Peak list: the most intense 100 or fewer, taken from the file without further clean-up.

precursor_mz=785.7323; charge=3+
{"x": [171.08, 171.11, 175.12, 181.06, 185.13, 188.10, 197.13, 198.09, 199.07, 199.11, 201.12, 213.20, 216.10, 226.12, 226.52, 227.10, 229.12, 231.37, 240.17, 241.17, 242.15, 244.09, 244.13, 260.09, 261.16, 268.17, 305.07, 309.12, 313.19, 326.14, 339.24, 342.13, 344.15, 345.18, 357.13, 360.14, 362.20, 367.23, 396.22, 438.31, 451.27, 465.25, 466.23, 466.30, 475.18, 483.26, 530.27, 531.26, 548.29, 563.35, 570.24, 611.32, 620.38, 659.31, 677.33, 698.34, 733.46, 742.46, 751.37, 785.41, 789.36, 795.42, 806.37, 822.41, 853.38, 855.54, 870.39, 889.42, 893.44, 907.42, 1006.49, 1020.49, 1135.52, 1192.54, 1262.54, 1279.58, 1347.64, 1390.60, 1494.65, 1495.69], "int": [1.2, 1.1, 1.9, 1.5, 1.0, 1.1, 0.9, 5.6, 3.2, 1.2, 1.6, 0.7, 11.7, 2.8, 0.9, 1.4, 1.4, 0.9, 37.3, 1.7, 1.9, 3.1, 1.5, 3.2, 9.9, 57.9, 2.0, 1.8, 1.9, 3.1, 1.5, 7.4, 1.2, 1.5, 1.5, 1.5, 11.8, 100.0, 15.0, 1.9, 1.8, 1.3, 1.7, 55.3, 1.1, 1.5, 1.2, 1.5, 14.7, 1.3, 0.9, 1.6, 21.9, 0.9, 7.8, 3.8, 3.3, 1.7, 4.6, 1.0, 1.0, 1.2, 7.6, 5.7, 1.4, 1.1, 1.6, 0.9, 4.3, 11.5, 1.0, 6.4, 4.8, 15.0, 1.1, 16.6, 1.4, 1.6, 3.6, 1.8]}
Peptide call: [+57.0215]-PLVVPGIQSQSGDLTEEWTNK (confidence 75%)
Observed mass: 2354.175 Da
Marked peaks:
171.11: int(GI)
188.10: int(QS-28)
197.13: int(VP)
198.09: int(QS-18)
201.12: int(DL-28)
216.10: int(QS)
229.12: int(DL)
240.17: a_2
241.17: a_2 13C
242.15: int(IQ)
244.13: y_2-17
260.09: int(SGD)
261.16: y_2
268.17: b_2
326.14: int(QSQ-18)
339.24: a_3
342.13: int(TEE-18)
344.15: int(QSQ)
345.18: y_3-17
360.14: int(TEE)
362.20: y_3
367.23: b_3
396.22: int(PGIQ)
438.31: a_4
466.30: b_4
483.26: int(PGIQS)
530.27: y_4-18
531.26: y_4-17
548.29: y_4
563.35: b_5
611.32: int(PGIQSQ)
620.38: b_6
659.31: y_5-18
677.33: y_5
733.46: b_7
806.37: y_6
889.42: y_7-18
907.42: y_7
1020.49: y_8
1135.52: y_9
1192.54: y_10
1262.54: y_11-17
1279.58: y_11
1390.60: y_12-17

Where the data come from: The sample comes from Verticillium dahliae JR2. The study examines how the transcription factor Vta3 of the tomato wilt fungus Verticillium dahliae controls virulence genes and the regulator Mtf1. For proteomics, GFP-Trap pull-downs from the wild type, a free-GFP strain and a Vta3-GFP strain tested whether Mtf1 co-purifies with Vta3. Conditions of this sample: strain: JR2; material: mycelium; medium: potato dextrose medium; time: 5 days growth; extract: GFP-Trap pull-down eluate. The digest was prepared with trypsin. For these measurements the instrument was Q Exactive HF. Where isotope peaks gave a fragment's charge, it was converted to its singly charged m/z.